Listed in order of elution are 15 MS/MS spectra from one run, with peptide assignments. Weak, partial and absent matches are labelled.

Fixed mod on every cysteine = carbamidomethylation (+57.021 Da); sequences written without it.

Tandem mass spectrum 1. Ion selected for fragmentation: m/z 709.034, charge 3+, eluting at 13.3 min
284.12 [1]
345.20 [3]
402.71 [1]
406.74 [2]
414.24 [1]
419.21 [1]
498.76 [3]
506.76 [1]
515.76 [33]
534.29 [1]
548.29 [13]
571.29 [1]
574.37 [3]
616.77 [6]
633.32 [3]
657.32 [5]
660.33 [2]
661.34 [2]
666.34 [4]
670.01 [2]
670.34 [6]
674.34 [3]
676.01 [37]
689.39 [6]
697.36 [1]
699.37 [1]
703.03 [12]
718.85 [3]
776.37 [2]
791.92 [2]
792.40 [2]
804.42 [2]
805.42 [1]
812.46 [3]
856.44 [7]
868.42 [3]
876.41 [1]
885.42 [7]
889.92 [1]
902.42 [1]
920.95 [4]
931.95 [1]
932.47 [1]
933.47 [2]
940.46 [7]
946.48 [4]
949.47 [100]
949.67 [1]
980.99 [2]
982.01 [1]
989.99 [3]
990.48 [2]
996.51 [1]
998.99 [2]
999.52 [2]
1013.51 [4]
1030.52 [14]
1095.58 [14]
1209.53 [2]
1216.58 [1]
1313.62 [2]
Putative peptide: no confident match

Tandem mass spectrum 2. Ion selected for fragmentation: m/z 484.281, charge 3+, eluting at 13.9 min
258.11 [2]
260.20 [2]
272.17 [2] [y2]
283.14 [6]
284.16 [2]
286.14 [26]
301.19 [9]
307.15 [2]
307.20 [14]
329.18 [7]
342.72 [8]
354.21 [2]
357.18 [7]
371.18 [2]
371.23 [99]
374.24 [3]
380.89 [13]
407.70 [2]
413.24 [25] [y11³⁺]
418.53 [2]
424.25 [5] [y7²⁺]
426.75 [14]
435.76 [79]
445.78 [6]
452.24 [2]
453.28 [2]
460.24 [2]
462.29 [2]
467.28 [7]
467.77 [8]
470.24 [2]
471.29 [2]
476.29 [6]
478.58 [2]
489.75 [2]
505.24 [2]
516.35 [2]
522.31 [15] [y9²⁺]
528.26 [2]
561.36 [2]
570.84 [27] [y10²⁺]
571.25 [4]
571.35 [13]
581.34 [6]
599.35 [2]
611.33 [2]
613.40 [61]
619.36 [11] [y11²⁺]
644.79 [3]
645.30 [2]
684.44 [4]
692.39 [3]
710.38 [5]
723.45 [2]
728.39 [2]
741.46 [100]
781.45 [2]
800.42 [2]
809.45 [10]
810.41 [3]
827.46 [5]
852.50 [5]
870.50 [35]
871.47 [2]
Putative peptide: AAAPPPVPPQRPPR (70%); other (30%)

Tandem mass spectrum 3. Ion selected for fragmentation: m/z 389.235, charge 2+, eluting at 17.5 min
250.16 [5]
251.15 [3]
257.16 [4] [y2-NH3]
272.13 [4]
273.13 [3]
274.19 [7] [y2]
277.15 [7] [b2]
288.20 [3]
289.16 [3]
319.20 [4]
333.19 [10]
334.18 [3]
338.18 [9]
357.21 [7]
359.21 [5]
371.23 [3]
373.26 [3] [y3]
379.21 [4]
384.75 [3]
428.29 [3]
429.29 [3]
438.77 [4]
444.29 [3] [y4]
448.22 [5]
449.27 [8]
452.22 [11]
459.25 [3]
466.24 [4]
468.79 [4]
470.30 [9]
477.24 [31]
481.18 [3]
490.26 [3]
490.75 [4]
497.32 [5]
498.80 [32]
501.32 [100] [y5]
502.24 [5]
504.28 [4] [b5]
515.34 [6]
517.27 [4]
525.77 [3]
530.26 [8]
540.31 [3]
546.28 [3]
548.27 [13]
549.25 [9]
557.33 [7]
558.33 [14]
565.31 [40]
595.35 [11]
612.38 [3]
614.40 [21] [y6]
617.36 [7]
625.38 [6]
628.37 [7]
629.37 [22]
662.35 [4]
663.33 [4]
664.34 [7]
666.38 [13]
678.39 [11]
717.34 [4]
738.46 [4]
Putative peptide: YLGAVVR (85%); other (15%)

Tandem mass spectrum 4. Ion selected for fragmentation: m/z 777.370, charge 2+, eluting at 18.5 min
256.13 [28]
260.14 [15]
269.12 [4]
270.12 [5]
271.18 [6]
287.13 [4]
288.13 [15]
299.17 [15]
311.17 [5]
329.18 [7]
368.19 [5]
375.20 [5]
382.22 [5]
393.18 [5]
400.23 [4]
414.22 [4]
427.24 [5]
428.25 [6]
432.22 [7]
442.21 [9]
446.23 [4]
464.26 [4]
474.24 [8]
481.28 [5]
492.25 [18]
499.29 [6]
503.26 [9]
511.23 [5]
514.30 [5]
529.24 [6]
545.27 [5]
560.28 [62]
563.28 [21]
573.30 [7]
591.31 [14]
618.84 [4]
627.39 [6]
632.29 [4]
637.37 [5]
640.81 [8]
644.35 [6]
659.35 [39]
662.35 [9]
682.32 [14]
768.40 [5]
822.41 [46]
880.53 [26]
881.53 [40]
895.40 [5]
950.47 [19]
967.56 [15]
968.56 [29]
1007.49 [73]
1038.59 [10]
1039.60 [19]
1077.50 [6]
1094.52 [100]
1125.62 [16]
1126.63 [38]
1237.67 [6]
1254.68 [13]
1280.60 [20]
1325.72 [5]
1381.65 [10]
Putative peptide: not identified
Several fragments fit a peptide of similar m/z: AGVAQSASPGVLAAQPK, 2+, precursor 776.43. Ions: b4 299.17, y5 514.30, y6 627.39, y9 880.53, y10 967.56, y11 1038.59, y12 1125.62

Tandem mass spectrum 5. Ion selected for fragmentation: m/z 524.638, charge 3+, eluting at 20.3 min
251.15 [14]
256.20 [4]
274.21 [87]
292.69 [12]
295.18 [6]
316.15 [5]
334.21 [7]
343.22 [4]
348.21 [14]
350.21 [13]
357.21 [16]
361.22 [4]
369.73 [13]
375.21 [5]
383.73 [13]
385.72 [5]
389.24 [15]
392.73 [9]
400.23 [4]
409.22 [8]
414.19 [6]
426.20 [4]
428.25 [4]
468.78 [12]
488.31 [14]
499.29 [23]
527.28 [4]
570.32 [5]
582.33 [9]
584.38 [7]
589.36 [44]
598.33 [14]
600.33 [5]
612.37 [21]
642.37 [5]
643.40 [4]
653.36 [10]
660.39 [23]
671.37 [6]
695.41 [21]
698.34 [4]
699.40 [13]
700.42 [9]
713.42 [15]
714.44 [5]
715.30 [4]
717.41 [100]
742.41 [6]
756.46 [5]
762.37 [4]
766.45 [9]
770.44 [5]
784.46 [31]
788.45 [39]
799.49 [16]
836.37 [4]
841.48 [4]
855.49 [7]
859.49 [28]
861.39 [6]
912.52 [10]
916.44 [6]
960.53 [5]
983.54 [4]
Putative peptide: unidentified

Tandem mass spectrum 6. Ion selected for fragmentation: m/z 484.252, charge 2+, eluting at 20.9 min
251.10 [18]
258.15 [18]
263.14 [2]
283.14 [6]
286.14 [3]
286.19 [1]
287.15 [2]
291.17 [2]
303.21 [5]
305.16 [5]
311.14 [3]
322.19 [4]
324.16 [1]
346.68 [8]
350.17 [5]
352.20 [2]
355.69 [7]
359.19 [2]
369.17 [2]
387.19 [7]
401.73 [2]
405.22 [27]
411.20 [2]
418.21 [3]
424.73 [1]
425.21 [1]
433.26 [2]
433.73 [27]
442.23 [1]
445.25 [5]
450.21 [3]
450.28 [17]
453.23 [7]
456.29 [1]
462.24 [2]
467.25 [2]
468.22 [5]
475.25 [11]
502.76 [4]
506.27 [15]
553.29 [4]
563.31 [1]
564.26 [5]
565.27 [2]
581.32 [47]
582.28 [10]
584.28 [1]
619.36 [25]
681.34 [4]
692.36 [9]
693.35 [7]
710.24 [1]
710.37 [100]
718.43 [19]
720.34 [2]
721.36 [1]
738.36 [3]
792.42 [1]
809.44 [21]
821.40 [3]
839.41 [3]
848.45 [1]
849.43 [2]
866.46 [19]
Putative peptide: unidentified

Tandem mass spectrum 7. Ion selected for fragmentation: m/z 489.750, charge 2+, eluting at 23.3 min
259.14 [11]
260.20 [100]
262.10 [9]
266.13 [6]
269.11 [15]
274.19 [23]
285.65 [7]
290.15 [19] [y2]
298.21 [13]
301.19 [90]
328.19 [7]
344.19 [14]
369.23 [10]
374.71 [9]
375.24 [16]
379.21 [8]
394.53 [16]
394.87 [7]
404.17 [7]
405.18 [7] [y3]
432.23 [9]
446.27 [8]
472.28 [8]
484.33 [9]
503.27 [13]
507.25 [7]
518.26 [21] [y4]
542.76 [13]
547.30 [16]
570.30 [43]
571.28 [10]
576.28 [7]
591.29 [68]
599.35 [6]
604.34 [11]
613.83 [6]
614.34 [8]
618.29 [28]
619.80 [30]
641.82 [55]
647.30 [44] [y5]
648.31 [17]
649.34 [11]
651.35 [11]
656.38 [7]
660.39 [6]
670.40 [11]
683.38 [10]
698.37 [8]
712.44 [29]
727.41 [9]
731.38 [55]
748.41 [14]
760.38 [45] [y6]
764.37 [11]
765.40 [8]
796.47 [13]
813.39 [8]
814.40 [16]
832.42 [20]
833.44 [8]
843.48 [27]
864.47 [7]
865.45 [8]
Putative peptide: AFIELDDR (90%)

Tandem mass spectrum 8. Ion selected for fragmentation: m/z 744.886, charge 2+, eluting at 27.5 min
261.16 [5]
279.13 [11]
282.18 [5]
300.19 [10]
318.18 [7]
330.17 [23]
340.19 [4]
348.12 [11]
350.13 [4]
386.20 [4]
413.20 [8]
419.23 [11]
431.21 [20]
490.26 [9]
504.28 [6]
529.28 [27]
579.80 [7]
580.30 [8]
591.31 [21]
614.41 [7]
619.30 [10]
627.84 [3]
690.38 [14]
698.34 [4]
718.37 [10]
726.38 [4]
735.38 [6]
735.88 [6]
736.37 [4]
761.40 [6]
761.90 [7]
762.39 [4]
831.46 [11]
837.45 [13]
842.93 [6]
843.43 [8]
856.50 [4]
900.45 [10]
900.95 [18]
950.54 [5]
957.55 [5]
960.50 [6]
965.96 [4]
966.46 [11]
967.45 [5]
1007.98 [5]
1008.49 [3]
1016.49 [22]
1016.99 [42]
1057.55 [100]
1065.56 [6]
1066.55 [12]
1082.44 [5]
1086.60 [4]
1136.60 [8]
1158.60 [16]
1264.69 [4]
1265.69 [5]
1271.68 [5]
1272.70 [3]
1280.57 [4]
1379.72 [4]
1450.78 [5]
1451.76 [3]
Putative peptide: not identified
Several fragments fit a peptide of similar m/z: VVTMDYAADKADIFVTATGNK, 3+, precursor 744.04. Ions: y2 261.16, b3 300.19, y3 318.18, y4 419.23, y5 490.26, y6 591.31, y7 690.38, y8 837.45, y9 950.54, y10 1065.56, y11 1136.60, y12 1264.69, b12 1280.57, y13 1379.72

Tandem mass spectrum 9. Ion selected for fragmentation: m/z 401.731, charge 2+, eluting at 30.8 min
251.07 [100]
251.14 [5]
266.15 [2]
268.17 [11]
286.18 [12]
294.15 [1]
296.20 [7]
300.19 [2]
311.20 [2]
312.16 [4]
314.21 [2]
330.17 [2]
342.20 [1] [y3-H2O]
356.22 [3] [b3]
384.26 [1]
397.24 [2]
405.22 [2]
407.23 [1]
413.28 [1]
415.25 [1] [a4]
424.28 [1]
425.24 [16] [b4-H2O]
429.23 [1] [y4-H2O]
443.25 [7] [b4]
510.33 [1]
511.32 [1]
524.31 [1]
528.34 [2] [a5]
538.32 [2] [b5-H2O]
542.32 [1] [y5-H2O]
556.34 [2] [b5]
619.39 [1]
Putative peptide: IELSLVE (25%); other (75%)

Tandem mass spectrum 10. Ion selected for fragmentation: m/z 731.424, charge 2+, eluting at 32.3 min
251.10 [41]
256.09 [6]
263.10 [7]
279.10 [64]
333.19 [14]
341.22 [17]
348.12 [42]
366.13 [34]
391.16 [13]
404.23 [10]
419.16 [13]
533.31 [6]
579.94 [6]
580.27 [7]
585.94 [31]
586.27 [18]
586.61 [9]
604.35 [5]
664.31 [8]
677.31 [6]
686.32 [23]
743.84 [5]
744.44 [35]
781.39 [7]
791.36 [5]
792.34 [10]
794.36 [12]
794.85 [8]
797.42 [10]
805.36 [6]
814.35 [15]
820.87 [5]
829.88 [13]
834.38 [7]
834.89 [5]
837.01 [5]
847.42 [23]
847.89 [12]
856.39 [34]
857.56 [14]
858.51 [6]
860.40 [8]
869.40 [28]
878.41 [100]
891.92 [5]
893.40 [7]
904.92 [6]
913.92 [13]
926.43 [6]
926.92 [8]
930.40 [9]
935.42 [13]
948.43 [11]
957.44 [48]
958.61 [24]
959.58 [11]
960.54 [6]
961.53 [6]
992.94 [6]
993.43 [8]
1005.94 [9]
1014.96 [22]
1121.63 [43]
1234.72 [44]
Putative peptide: no confident match

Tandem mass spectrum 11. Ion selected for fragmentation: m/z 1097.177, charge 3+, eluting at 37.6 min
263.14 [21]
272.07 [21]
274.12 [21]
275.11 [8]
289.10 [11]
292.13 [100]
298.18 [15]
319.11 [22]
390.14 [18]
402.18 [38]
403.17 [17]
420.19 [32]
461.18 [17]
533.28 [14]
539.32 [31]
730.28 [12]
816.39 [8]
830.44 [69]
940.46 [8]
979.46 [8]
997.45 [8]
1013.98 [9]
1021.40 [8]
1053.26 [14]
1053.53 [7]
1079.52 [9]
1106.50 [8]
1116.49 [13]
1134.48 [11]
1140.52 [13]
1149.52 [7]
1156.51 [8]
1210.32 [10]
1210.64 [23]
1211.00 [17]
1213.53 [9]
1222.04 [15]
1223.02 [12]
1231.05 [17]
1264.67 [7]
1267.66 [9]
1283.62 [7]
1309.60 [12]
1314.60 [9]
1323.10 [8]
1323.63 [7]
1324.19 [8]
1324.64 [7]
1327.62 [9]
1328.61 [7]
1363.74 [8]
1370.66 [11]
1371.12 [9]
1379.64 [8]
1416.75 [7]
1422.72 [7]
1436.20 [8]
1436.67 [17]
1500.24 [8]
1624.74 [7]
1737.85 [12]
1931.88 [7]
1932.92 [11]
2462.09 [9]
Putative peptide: no peptide assigned

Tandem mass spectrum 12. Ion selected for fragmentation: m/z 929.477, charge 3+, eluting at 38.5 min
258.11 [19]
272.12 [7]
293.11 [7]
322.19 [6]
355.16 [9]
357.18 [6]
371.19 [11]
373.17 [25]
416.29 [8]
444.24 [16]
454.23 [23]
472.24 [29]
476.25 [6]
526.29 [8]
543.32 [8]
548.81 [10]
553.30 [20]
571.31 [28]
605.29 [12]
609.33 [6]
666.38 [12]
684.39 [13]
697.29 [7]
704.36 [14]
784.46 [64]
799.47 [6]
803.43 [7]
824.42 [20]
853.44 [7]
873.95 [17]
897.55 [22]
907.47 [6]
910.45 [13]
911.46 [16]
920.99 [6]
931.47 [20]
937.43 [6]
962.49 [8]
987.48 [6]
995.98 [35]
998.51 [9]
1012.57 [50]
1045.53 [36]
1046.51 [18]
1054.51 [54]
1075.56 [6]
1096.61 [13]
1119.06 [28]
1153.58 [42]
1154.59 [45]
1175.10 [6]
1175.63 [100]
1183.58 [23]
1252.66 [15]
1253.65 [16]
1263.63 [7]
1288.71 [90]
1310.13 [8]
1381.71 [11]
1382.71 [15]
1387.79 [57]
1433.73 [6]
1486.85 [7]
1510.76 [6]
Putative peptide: unidentified
Several fragments fit a peptide of similar m/z: SLGDVVLYDIPAAEGLVK, 2+, precursor 930.01. Ions: b4 373.17, y4 416.29, b5 472.24, b6 571.31, b7 684.39, y8 784.46, b9 962.49, y10 1012.57, b10 1075.56, y11 1175.63, y12 1288.71, y13 1387.79, y14 1486.85

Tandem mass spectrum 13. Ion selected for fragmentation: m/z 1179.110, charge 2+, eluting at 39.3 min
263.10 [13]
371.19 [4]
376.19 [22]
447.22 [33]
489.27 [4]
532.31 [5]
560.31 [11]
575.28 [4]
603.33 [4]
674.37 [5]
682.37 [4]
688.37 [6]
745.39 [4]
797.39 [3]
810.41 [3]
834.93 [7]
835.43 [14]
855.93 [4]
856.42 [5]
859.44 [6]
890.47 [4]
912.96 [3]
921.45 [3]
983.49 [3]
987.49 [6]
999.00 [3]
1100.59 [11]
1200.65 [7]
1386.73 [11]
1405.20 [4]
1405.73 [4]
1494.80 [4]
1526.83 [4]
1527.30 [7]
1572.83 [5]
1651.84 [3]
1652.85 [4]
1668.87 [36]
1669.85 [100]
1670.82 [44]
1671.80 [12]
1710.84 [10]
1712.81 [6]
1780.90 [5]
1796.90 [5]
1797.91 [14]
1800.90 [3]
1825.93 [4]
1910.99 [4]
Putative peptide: no confident match

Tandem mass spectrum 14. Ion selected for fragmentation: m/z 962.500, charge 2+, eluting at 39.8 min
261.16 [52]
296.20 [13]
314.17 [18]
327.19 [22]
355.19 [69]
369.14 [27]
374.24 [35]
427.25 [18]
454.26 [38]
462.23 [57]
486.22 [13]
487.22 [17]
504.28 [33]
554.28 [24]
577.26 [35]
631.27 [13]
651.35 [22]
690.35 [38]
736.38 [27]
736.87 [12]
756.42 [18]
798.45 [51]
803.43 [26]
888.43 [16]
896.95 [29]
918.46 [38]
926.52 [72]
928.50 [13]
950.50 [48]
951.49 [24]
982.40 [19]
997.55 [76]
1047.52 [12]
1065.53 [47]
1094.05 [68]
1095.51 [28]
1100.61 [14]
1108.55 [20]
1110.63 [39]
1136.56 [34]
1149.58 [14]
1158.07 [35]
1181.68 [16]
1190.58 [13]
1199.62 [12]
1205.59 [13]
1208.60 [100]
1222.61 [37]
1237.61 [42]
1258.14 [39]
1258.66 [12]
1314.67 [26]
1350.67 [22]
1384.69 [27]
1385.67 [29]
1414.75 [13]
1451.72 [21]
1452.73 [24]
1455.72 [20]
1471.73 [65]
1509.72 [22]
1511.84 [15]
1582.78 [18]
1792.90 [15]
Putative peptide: unidentified

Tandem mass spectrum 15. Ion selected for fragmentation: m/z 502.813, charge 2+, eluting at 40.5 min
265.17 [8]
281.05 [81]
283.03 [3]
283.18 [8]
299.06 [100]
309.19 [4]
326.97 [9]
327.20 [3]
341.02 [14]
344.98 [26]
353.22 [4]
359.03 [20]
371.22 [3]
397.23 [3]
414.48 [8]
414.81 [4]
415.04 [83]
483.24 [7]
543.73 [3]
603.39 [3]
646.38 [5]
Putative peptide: no peptide assigned

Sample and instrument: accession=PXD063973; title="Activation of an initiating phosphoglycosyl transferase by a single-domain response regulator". Biological source: Myxococcus xanthus DK 1622. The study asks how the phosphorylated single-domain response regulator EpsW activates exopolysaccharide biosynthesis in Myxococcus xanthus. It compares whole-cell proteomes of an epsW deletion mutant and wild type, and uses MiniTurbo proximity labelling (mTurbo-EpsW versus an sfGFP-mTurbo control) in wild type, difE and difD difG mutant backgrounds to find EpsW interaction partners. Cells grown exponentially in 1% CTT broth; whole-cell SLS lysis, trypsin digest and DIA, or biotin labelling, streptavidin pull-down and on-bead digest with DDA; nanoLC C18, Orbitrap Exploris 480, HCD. Recorded for this sample: strain: DK1622 background; material: cells. The enzyme used for digestion was trypsin. Fragmentation: HCD; instrument: Orbitrap Exploris 480.